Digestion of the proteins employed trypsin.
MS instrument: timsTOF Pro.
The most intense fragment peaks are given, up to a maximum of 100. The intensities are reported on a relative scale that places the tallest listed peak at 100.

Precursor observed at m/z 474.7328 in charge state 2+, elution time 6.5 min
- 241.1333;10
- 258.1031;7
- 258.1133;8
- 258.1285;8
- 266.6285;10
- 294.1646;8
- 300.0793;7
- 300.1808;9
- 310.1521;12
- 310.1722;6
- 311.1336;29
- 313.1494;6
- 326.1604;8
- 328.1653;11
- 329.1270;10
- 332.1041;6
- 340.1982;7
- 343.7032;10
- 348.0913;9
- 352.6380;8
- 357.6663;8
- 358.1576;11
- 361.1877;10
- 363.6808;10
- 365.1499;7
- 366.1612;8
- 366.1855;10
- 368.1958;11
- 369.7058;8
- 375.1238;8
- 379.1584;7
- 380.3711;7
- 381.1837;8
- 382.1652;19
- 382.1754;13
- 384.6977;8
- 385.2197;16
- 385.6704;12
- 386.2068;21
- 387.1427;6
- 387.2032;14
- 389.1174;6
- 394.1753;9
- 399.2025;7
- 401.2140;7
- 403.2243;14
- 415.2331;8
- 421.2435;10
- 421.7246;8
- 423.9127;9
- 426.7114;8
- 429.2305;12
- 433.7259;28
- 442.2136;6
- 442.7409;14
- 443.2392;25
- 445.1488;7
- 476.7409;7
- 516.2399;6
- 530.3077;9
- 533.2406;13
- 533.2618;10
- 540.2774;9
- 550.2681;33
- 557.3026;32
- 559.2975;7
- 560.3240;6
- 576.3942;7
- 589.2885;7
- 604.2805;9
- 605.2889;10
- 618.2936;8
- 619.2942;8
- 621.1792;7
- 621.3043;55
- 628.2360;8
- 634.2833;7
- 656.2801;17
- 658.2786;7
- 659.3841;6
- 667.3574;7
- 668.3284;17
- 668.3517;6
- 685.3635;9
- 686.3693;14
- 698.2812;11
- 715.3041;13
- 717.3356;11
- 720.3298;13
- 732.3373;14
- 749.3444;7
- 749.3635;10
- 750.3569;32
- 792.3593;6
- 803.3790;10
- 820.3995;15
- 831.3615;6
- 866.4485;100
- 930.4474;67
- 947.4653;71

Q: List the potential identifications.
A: QAQAM[Oxidation]QQK 99%

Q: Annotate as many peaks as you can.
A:
310.1521  b3-18
311.1336  b3-17
328.1653  b3
381.1837  b4-18
382.1754  b4-17
385.2197  y3-18
386.2068  y3-17
399.2025  b4
533.2406  y4-17
550.2681  y4
557.3026  y5-64
604.2805  y5-17
621.3043  y5
656.2801  b6-18
685.3635  y6-64
732.3373  y6-17
749.3635  y6
803.3790  y7-17
820.3995  y7

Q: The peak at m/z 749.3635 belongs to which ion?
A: At m/z 749.3635 the ion is y6, which denotes the last 6 residues (QAMQQK), charge 1+.

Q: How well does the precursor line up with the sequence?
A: +1.7 ppm, based on a calculated m/z of 474.7320.

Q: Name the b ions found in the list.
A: b3 and b4.

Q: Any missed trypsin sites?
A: Missed cleavages: none.